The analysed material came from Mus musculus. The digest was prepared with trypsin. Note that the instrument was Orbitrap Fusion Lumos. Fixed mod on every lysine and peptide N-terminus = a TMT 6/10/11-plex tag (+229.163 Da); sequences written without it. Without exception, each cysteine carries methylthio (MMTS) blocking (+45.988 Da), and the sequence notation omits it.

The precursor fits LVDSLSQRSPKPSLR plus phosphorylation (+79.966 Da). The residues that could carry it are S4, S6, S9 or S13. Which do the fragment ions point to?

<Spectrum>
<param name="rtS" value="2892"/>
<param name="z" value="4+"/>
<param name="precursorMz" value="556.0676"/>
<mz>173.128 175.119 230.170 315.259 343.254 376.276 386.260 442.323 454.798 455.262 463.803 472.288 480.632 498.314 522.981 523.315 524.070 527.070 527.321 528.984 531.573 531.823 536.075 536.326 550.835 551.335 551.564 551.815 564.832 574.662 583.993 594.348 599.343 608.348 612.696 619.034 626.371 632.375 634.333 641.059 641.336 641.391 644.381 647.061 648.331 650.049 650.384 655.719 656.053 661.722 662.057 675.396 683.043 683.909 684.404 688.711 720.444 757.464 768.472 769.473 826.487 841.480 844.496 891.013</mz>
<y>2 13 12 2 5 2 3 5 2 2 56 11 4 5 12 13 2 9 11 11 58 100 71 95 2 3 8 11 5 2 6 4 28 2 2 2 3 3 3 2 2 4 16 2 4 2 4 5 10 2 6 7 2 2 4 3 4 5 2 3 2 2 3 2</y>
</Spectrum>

Answer: S9 (LVDSLSQRS(+79.97)PKPSLR). S9 fits b8++ at 564.832 and b6 at 844.496; the alternative, S6, fails to. Take y6++ at 463.803, y4 at 472.288 and b11+++ at 583.993: this evidence fits S9 and not S13. Evidence: b8++ at 564.832, b4 at 644.381 and b5 at 757.464. Fits S9. Does not fit S4.

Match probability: 0.99
Assignments: {"531.823": "precursor-H3PO4++++ isotope", "531.573": "precursor-H3PO4++++", "463.803": "y6++", "599.343": "b9-H3PO4++", "644.381": "b4", "175.119": "y1", "230.170": "intact tag", "551.815": "precursor-NH3++++", "472.288": "y4", "551.564": "precursor-H2O++++", "583.993": "b11+++", "343.254": "b1", "498.314": "y7-H3PO4++", "564.832": "b8++", "757.464": "b5", "442.323": "b2", "648.331": "b9++", "626.371": "b4-H2O", "844.496": "b6", "455.262": "y4-NH3", "683.909": "y10-H3PO4++", "315.259": "a1", "454.798": "y6-H2O++", "891.013": "y14-H3PO4++", "841.480": "y13-H3PO4++", "826.487": "b6-H2O"}